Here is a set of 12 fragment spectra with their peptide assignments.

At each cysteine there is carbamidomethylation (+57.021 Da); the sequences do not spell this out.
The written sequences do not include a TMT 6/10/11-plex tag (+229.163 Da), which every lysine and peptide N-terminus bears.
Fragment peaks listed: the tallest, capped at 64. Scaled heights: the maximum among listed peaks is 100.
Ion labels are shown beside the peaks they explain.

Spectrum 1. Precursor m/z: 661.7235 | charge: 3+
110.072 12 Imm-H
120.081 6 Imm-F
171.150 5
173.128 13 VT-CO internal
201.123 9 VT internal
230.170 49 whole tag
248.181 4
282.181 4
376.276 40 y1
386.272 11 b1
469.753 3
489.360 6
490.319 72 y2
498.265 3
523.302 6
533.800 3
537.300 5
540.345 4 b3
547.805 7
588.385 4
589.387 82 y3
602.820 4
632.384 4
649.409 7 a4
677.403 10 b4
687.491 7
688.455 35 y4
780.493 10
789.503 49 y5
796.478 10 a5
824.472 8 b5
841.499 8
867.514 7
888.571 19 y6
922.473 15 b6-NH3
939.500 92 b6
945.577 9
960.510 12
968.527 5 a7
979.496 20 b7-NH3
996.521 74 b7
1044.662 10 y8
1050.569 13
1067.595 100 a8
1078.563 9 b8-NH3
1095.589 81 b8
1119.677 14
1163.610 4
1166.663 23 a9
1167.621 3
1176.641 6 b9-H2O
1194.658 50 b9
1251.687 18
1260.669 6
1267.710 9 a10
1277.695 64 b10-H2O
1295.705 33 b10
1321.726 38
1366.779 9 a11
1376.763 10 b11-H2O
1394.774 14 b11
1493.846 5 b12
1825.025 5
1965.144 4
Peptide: RPGHFDGVVTVVNK
Estimated probability: 0.99
Formula: C84[13C]8H149N23[15N]2O23

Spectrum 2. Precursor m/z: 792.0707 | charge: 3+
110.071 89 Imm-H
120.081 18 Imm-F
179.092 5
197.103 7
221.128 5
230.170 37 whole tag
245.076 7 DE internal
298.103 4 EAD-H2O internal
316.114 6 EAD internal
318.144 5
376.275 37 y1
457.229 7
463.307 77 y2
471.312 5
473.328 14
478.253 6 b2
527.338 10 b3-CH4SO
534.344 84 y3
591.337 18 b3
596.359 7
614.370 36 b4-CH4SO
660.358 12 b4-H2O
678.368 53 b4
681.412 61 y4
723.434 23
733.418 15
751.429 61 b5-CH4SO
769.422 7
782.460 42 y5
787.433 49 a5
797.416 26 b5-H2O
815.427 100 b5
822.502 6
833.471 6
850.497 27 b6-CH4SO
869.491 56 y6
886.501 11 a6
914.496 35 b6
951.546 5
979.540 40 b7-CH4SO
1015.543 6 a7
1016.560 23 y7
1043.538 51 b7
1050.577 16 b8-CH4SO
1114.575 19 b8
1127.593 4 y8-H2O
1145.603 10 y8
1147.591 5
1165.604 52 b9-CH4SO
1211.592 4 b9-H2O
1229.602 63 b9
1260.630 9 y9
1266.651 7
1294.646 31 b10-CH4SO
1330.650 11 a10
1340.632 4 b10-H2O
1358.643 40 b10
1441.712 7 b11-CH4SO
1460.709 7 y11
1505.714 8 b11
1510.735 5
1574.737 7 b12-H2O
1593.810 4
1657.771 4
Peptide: M[Oxidation]TLSHVEADEFSTFASK
Estimated probability: 0.99
Formula: C99[13C]8H166N22[15N]2O34S

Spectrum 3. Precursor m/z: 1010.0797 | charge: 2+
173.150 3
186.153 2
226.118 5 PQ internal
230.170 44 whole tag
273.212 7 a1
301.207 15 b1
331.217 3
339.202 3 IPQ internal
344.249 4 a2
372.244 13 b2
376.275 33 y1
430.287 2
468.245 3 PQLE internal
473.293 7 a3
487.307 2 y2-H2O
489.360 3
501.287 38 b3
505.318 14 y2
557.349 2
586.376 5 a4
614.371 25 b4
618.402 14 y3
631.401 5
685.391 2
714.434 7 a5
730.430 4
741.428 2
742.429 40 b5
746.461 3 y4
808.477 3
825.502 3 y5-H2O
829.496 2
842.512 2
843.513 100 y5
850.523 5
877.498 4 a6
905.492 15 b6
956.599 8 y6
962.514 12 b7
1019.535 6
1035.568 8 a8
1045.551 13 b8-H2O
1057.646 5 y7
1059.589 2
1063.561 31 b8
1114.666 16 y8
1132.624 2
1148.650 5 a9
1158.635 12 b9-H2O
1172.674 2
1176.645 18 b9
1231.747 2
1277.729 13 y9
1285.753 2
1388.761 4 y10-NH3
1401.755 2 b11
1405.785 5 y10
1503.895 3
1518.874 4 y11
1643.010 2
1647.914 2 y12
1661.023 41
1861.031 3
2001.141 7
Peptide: AAELQYGTIPQLEK
Estimated probability: 0.99
Formula: C86[13C]8H153N19[15N]2O27

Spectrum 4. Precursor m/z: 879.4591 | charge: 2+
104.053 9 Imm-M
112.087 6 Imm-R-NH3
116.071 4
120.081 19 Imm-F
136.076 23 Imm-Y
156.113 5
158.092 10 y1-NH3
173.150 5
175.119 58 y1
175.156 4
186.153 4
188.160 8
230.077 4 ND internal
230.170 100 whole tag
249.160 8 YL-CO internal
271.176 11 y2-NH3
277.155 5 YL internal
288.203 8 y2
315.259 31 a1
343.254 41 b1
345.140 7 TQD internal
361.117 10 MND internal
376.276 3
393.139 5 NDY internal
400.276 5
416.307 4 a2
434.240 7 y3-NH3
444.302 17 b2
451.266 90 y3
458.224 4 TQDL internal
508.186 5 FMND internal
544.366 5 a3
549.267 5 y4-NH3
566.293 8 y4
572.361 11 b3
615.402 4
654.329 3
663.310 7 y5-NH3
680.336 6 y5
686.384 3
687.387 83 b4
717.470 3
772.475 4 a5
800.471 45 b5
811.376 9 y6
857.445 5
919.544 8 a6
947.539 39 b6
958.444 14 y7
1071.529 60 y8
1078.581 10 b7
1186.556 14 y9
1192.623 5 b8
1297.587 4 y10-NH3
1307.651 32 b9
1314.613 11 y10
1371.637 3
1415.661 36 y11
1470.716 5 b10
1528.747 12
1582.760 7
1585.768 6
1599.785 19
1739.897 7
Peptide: LTQDLFMNDYLR
Estimated probability: 0.99
Formula: C76[13C]4H125N18[15N]O23S

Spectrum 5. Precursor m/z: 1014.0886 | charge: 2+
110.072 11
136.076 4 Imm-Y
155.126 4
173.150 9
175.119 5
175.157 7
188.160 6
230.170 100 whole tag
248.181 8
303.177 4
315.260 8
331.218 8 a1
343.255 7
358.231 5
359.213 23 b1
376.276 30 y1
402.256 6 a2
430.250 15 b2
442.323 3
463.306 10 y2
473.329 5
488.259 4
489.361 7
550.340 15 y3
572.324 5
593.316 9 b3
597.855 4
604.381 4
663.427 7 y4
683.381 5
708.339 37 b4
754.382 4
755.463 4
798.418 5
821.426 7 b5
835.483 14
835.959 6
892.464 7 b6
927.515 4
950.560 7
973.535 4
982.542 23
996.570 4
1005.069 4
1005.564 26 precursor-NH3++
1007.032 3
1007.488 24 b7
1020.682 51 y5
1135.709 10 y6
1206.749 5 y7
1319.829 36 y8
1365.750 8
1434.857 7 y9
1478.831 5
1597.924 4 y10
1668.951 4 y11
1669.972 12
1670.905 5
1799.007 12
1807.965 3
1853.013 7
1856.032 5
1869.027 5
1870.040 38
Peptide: EAYDLADKLSSK
Estimated probability: 0.99
Formula: C82[13C]12H154N17[15N]3O28

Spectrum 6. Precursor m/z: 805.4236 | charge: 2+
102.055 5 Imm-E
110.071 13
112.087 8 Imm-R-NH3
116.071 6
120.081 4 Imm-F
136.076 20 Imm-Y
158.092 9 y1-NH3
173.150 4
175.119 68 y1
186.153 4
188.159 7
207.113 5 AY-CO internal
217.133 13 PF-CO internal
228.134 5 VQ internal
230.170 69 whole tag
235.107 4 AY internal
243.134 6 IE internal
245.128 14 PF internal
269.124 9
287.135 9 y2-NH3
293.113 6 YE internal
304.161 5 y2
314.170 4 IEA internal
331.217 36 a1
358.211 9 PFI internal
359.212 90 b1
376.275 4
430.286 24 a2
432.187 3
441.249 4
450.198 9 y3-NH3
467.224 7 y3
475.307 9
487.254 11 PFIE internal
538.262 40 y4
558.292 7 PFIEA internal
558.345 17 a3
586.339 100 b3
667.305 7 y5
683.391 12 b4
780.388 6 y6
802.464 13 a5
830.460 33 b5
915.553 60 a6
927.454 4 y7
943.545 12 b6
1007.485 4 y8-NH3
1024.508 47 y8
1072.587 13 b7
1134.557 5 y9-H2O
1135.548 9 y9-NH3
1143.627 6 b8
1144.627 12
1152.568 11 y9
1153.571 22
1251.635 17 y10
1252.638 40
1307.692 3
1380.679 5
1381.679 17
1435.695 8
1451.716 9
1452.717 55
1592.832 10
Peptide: EVQPFIEAYER
Estimated probability: 0.99
Formula: C71[13C]4H113N16[15N]O22

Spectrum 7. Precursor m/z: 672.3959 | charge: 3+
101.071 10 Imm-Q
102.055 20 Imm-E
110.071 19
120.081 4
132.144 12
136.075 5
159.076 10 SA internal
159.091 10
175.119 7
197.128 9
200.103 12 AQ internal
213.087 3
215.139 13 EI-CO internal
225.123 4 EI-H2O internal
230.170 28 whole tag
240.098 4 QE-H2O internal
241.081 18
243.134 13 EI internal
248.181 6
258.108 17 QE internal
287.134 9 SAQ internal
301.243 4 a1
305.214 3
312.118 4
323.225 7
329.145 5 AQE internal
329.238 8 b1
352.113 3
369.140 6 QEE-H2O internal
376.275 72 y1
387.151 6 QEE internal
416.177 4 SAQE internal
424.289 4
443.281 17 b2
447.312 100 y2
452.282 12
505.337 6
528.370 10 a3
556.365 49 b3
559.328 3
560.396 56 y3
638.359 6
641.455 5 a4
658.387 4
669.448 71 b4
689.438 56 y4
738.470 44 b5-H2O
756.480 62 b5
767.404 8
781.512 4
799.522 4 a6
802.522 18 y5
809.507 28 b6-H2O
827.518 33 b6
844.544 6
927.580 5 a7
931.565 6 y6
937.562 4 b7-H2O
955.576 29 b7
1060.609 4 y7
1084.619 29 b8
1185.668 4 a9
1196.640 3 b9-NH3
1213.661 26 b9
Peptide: VNLLSAQEEIELAK
Estimated probability: 0.99
Formula: C84[13C]8H157N19[15N]2O28

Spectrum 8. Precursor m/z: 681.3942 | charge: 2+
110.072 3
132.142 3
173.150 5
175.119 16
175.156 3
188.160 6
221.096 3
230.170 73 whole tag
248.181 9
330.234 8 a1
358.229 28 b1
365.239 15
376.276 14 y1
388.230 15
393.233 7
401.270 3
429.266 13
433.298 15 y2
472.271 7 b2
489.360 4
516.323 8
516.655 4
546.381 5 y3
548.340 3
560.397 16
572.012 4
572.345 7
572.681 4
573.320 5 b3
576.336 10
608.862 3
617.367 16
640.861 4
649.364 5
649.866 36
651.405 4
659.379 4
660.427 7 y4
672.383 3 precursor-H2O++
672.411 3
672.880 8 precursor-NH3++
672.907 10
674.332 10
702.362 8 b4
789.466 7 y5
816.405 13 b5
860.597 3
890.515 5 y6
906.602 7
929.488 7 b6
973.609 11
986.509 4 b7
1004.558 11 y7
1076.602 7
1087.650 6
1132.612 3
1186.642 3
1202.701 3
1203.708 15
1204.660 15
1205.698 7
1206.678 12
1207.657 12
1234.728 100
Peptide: QNTENIGK
Estimated probability: 0.99
Formula: C52[13C]8H102N14[15N]2O19

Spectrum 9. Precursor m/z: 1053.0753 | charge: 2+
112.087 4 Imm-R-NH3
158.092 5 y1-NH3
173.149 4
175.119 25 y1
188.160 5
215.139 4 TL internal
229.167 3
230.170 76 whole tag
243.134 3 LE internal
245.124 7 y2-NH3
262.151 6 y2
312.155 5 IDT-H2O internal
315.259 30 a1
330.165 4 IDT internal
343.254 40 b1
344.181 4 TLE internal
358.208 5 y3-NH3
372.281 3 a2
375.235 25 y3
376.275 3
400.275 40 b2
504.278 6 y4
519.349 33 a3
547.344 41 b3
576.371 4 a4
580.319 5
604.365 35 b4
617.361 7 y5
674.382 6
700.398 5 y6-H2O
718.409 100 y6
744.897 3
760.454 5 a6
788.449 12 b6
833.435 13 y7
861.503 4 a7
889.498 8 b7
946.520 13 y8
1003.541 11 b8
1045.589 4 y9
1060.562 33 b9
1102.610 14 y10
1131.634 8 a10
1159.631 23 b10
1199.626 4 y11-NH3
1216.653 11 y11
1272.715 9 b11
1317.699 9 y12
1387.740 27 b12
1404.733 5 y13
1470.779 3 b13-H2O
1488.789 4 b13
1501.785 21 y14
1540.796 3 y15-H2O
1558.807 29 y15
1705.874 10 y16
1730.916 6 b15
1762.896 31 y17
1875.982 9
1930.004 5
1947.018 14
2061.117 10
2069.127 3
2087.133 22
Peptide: LGFGPSTNGVIDTLELSR
Estimated probability: 0.99
Formula: C90[13C]4H154N23[15N]O30

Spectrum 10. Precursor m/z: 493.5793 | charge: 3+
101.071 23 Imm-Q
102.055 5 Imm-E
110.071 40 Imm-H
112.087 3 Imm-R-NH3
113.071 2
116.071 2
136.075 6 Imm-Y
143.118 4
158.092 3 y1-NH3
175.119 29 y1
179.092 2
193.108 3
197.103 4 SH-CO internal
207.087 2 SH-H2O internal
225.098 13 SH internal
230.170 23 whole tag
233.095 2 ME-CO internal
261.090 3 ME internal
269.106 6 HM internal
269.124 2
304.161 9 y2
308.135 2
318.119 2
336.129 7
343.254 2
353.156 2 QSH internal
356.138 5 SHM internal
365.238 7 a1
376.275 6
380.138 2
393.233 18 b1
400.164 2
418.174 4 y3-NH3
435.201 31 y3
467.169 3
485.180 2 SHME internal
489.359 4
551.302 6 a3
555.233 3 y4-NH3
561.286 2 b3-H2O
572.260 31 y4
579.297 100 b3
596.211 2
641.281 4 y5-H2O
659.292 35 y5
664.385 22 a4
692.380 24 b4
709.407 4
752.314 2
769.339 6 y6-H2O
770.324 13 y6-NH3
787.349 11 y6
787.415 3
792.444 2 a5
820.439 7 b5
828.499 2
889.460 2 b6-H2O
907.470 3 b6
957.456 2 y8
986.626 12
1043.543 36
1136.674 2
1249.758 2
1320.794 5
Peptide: YEGIQSHMER
Estimated probability: 0.99
Formula: C60[13C]4H100N17[15N]O20S

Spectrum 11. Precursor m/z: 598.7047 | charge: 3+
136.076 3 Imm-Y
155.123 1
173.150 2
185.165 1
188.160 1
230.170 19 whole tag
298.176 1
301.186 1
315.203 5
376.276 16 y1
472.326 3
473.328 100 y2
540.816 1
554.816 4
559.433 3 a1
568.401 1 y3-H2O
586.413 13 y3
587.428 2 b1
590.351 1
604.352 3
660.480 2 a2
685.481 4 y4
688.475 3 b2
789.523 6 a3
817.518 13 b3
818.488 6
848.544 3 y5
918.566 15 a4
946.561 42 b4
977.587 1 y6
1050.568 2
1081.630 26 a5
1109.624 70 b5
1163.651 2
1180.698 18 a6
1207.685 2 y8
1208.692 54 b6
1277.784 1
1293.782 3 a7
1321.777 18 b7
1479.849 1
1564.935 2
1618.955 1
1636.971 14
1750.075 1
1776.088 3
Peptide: KTEEYVIPK
Estimated probability: 0.99
Formula: C75[13C]12H143N14[15N]3O22

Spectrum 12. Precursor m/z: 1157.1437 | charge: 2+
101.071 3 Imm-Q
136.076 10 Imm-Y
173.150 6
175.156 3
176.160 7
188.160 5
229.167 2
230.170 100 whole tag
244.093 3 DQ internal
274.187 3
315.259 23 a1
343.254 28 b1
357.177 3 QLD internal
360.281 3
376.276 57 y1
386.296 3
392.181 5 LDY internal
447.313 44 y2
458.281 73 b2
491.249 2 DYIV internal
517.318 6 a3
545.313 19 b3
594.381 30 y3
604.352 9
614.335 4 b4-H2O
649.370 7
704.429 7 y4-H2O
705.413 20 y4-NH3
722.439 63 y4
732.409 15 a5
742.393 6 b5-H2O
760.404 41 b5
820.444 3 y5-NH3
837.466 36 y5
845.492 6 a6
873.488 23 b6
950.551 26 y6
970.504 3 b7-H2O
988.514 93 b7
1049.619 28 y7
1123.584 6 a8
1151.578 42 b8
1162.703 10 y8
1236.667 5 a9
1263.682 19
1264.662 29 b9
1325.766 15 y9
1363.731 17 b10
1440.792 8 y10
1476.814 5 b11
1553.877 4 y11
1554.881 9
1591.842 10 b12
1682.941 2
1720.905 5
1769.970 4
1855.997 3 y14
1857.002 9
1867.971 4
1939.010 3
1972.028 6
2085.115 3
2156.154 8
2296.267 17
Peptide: IDSSQLDYIVIDQFAK
Estimated probability: 0.99
Formula: C100[13C]8H171N21[15N]2O32

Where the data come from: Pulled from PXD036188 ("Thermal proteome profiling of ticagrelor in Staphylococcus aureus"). The sample derives from Staphylococcus aureus. The proteins underwent trypsin digestion. Spectra were acquired on Q Exactive.